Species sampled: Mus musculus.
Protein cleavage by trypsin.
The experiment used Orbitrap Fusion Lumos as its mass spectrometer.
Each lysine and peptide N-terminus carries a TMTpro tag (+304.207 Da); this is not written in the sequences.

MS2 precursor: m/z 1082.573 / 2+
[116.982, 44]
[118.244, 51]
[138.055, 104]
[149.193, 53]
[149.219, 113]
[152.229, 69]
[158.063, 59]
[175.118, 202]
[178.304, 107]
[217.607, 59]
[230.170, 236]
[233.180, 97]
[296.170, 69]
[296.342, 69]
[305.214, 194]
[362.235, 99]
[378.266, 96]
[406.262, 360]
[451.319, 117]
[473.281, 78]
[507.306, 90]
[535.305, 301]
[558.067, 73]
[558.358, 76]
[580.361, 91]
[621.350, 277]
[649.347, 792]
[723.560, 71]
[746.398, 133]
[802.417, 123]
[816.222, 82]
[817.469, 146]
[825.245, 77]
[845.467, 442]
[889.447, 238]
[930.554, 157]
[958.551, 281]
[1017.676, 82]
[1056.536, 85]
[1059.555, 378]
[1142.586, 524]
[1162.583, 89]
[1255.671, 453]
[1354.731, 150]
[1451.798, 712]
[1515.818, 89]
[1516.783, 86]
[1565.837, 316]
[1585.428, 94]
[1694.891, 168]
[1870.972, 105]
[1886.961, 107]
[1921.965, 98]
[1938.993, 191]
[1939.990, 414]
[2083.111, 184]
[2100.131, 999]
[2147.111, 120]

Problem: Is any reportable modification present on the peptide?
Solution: Yep: oxidation on M7.

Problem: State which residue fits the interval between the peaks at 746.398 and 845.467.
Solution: Observed 99.069, residue mass 99.068, matched to valine (V).

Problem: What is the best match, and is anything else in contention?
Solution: TENPVIM[+15.9949]GLSSQNGQLR
Confidence in the match: high, 99%
Next best: -

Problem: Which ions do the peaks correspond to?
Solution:
175.118 → y1
305.214 → cleaved tag
378.266 → a1
406.262 → b1
473.281 → y4
507.306 → a2
535.305 → b2
621.350 → a3
649.347 → b3
746.398 → b4
802.417 → y7
817.469 → a5
845.467 → b5
889.447 → y8
930.554 → a6
958.551 → b6
1059.555 → y10
1142.586 → y11-64
1255.671 → y12-64
1451.798 → y14-64
1565.837 → y15-64

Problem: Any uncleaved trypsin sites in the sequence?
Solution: No missed sites.

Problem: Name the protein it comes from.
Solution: Probable ATP-dependent RNA helicase DDX6 (Ddx6, P54823), residues 6 to 22.

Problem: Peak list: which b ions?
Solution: b1, b2, b3, b4, b5 and b6.

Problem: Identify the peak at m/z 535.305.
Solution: The ion at m/z 535.305 is b2, corresponding to the first 2 residues (TE), charge 1+.